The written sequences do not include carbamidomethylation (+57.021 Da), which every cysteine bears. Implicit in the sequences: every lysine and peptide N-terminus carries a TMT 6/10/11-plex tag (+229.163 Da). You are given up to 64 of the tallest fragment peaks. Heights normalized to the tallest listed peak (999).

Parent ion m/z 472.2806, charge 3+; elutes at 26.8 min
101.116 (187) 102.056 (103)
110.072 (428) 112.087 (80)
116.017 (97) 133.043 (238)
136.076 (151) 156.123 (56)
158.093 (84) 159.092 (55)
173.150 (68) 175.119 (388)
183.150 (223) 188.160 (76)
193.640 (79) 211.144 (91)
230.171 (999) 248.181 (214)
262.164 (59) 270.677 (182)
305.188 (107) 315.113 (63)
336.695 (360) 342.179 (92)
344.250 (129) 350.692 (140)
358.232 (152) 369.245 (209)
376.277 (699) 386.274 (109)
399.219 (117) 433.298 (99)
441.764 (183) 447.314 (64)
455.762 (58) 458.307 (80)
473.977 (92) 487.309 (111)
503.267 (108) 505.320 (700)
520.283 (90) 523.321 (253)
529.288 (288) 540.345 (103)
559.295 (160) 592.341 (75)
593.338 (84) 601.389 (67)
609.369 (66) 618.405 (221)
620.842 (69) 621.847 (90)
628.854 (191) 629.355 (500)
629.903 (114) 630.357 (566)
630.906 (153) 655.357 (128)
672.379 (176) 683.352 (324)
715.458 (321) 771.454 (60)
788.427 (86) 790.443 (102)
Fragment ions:
m/z 102.056: E immonium
m/z 112.087: R-NH3 immonium
m/z 133.043: C(cam) immonium
m/z 193.640: b1^2
m/z 230.171: tag ion
m/z 262.164: b3-NH3^2
m/z 270.677: b3^2
m/z 315.113: internal PGC
m/z 342.179: b4-NH3^2
m/z 350.692: b4^2
m/z 358.232: y4^2
m/z 376.277: y1
m/z 386.274: b1
m/z 399.219: b5^2
m/z 455.762: b6^2
m/z 487.309: y2-H2O
m/z 505.320: y2
m/z 520.283: b7^2
m/z 523.321: b3-NH3
m/z 540.345: b3
m/z 618.405: y3
m/z 683.352: b4-NH3
m/z 715.458: y4
Suggested sequence: RPGCPLEK (near certain, 99%)
Elemental formula: C56[13C]8H109N15[15N]2O16S
Calculated mass: 1413.8168 Da
Bond coverage: 6 of 7
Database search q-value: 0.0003
Residues whose order the peaks leave open: P2-G3

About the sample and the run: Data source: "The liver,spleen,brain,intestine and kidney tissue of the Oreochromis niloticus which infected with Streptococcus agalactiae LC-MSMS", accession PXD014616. Sample source (organism): Oreochromis niloticus niloticus. Experimental condition: fraction: 5. Enzymatic digestion was performed using trypsin. Instrument: Q Exactive, HCD.